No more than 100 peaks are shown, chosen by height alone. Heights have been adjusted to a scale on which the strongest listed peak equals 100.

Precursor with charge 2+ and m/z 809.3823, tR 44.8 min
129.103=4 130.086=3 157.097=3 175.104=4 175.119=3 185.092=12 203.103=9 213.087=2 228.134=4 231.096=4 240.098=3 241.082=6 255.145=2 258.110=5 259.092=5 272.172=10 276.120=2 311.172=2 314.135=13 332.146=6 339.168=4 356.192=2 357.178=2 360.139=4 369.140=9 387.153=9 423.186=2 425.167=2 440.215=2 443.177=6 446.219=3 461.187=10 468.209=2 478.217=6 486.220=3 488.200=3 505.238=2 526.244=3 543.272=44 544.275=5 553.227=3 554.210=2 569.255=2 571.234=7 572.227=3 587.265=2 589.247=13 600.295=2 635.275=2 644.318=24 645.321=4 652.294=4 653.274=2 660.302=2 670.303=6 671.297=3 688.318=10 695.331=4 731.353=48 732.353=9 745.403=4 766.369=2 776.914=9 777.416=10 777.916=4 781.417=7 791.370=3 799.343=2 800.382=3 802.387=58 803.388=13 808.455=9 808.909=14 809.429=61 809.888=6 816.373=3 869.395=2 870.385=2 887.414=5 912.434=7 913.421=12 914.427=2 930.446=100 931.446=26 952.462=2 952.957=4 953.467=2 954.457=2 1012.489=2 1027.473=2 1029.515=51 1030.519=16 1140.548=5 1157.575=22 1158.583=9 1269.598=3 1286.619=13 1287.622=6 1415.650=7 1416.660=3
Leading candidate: TTEEQVQASTPC[+71.0371]PR (prob. 90%)
Modified residues: propionamide on C12
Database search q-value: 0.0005
Peak labels: 175.119 -> y1, 185.092 -> b2-H2O, 203.103 -> b2, 213.087 -> int. TE-H2O, 228.134 -> int. QV, 231.096 -> int. TE, 240.098 -> int. EQ-H2O, 241.082 -> int. EE-H2O, 255.145 -> y2-NH3, 258.110 -> int. EQ, 259.092 -> int. EE, 272.172 -> y2, 314.135 -> b3-H2O, 332.146 -> b3, 339.168 -> int. EQV-H2O, 356.192 -> int. QVQ, 357.178 -> int. EQV, 360.139 -> int. TEE, 369.140 -> int. EEQ-H2O, 387.153 -> int. EEQ, 443.177 -> b4-H2O, 446.219 -> y3, 461.187 -> b4, 486.220 -> int. EEQV, 488.200 -> int. TEEQ, 526.244 -> y4-NH3, 543.272 -> y4, 544.275 -> y4 isotope, 571.234 -> b5-H2O, 589.247 -> b5, 644.318 -> y5, 645.321 -> y5 isotope, 670.303 -> b6-H2O, 688.318 -> b6, 731.353 -> y6, 732.353 -> y6 isotope, 799.343 -> b7-NH3, 800.382 -> precursor-H2O(2+), 802.387 -> y7, 803.388 -> y7 isotope, 816.373 -> b7, 869.395 -> b8-H2O, 870.385 -> b8-NH3, 887.414 -> b8, 912.434 -> y8-H2O, 913.421 -> y8-NH3, 914.427 -> y8-NH3 isotope, 930.446 -> y8, 931.446 -> y8 isotope, 1012.489 -> y9-NH3, 1029.515 -> y9, 1030.519 -> y9 isotope, 1140.548 -> y10-NH3, 1157.575 -> y10, 1158.583 -> y10 isotope, 1269.598 -> y11-NH3, 1286.619 -> y11, 1287.622 -> y11 isotope, 1415.650 -> y12, 1416.660 -> y12 isotope

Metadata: Sample from Homo sapiens. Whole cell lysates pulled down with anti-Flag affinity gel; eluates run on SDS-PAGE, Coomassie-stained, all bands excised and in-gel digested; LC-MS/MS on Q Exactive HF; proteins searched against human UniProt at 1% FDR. The sample: material: cells; extract: anti-Flag immunoprecipitation. The sample was digested using trypsin. Fragment spectra were generated by HCD and measured on Q Exactive HF.